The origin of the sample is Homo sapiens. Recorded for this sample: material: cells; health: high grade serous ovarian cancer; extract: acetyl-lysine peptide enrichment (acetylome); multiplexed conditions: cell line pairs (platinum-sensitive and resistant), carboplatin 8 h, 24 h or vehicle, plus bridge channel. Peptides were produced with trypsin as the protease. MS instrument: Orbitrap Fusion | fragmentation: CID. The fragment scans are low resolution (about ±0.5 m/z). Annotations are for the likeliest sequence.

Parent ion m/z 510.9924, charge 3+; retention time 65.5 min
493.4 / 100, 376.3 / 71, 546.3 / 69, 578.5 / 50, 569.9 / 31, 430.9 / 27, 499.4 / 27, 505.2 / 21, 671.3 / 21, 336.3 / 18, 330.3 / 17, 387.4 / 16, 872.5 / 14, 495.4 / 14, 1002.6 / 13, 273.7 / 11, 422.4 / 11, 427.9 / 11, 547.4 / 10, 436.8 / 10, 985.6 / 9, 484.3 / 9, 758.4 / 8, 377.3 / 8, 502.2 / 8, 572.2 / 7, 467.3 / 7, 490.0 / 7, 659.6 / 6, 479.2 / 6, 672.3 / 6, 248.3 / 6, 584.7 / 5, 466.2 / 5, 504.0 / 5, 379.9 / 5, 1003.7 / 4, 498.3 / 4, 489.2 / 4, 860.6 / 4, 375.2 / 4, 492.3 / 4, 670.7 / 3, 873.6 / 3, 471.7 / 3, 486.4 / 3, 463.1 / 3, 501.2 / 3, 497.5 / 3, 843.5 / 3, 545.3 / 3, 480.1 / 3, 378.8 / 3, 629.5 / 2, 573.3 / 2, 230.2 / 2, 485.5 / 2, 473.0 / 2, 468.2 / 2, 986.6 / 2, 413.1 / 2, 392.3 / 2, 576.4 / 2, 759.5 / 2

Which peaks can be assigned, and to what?
376.3 (y1 +K[+229.1629]); 546.3 (y2 +K[+42.0106]); 273.7 (y2 2+); 659.6 (y3 +L); 330.3 (y3 2+); 387.4 (y4 2+ +N); 860.6 (y5 +S); 430.9 (y5 2+); 572.2 (b3 +[+229.1629]-TQL); 671.3 (b4 +V); 336.3 (b4 2+); 758.4 (b5 +S); 379.9 (b5 2+); 872.5 (b6 +N); 436.8 (b6 2+); 985.6 (b7 +L); 493.4 (b7 2+); 578.5 (b8 2+ +K[+42.0106]); 427.9 (b6-H2O 2+); 484.3 (b7-H2O 2+); 505.2 (precursor-H2O 3+); 377.3 (y1 iso1); 547.4 (y2 iso1); 573.3 (b3 iso1); 672.3 (b4 iso1); 759.5 (b5 iso1); 873.6 (b6 iso1); 986.6 (b7 iso1)

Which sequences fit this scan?
* [+229.1629]-TQLVSNLK[+42.0106]K[+229.1629]: confident, 99%

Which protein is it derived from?
Aspartate aminotransferase, mitochondrial (GOT2, P00505), residues 356 to 364.

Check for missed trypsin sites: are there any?
Zero missed sites.

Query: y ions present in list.
y1, y2, y3, y4 and y5.